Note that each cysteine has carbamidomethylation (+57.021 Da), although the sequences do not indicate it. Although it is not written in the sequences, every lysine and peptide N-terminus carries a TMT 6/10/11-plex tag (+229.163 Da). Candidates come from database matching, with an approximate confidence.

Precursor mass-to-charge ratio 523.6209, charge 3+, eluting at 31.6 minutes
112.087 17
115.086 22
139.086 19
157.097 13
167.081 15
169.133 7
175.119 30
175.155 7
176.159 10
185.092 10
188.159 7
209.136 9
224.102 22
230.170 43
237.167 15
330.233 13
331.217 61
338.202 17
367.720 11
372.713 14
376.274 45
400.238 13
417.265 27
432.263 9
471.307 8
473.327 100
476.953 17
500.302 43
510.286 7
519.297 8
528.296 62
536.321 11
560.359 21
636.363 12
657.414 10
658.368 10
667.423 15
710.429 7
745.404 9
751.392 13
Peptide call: TTSRS[Phospho]PVLSRR - 75% / TTSRSPVLS[Phospho]RR - 20%
Positional isomers that this scan does not fully resolve.
Taxon: Homo sapiens
Annotation (first sequence): [(331.217, "b1"), (230.170, "cleaved tag"), (175.119, "y1"), (112.087, "Imm-R-NH3"), (338.202, "b4^2"), (372.713, "b5-H3PO4^2"), (400.238, "y3-H2O"), (658.368, "b4-NH3"), (432.263, "b2"), (519.297, "b3"), (710.429, "y6-NH3")]

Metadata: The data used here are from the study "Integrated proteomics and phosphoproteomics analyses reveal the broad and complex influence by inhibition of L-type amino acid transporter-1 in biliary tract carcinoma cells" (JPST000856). The sample material stems from Homo sapiens. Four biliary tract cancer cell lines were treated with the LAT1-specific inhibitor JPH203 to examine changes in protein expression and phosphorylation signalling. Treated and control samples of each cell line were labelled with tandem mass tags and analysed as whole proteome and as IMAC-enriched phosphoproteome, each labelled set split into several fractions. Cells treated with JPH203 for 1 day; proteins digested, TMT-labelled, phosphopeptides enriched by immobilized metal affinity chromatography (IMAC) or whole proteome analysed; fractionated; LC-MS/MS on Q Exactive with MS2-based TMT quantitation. Sample conditions: strain: KKU-100; material: biliary tract cancer cells; extract: IMAC phosphopeptide enrichment. Proteins were proteolysed with trypsin. For these measurements the instrument was Q Exactive.